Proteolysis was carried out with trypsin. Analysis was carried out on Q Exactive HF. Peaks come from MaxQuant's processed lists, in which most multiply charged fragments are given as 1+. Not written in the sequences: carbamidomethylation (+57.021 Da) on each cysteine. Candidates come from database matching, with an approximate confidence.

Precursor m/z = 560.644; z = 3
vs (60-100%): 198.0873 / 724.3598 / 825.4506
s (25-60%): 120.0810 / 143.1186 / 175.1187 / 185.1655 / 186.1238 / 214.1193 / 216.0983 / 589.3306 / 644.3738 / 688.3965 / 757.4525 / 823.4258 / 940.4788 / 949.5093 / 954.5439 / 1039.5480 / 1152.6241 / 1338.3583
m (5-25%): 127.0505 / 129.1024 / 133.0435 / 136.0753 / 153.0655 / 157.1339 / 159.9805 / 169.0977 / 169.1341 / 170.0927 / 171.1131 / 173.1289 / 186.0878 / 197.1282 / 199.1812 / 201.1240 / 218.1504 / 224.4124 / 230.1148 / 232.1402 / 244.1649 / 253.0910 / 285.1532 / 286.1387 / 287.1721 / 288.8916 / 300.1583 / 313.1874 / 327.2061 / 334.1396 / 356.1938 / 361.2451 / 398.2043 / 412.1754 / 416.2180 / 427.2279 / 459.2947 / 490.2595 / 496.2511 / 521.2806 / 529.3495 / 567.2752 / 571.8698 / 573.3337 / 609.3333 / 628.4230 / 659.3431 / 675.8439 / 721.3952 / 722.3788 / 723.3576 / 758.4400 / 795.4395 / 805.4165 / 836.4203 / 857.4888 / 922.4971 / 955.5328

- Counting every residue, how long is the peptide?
  16 residues long.

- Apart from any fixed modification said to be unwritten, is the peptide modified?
  None.

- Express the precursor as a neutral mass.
  1678.910 Da, from (m/z − 1.00728) × 3.

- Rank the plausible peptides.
  GSAVNVLVDHVVSIDR [good]

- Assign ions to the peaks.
  175.1187 y1; 490.2595 y4; 589.3306 y5; 688.3965 y6; 825.4506 y7; 940.4788 y8; 1039.5480 y9; 1152.6241 y10; 216.0983 b3; 127.0505 b2-H2O; 198.0873 b3-H2O; 412.1754 b5-NH3; 285.1532 int. AVN; 313.1874 int. VNV

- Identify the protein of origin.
  Clathrin heavy chain (BJF96_g10103, A0A2J8E1J3), residues 1086 to 1101.

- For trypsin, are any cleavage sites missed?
  No site was missed.